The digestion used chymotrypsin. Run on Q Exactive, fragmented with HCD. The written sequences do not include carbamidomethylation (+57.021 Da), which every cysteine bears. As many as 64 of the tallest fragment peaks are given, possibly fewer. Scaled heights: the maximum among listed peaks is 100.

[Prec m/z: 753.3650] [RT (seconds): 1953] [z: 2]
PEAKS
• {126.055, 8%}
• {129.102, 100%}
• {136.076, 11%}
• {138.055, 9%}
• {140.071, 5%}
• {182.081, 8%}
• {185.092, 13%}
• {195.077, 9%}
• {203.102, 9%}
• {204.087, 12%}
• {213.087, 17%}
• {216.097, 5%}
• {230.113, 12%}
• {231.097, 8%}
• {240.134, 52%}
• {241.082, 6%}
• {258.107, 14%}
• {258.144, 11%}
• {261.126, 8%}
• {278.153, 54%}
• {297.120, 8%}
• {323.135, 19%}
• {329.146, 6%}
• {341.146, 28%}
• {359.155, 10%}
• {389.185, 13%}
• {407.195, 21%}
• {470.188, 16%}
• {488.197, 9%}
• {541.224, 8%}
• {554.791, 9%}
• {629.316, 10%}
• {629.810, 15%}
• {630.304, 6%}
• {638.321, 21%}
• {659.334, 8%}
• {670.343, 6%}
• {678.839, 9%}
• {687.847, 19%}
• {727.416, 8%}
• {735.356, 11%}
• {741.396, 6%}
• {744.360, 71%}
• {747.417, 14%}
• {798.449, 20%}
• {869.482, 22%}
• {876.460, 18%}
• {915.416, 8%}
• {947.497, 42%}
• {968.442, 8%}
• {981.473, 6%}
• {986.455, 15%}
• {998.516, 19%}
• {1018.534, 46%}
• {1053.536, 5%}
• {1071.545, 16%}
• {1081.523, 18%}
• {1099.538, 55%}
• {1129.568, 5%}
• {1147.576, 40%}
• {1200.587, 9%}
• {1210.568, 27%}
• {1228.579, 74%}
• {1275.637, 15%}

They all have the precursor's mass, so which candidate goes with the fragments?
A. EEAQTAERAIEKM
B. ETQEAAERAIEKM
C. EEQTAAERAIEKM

B.

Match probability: 99%
Explained peaks: b11 = 1228.579, parent-H2O^2 = 744.360, b10 = 1099.538, y2 = 278.153, int. EK-H2O = 240.134, y9 = 1018.534, y8 = 947.497, y10 = 1147.576, b3-H2O = 341.146, b11-H2O = 1210.568, y11^2 = 638.321, y3 = 407.195, b10-H2O = 1081.523, y7 = 876.460, b2-H2O = 213.087, a10 = 1071.545, b4-H2O = 470.188, y11 = 1275.637, b9 = 986.455, y11-NH3^2 = 629.810, y6 = 747.417, int. QE = 258.107, y3-H2O = 389.185, int. TQ = 230.113, int. EK = 258.144, y11-H2O^2 = 629.316, b3 = 359.155, b4 = 488.197, a11 = 1200.587, b12^2 = 678.839, a2 = 203.102, b9-H2O = 968.442, b5-H2O = 541.224, b8 = 915.416, y2-NH3 = 261.126, b2 = 231.097, int. QEA = 329.146, y10-H2O = 1129.568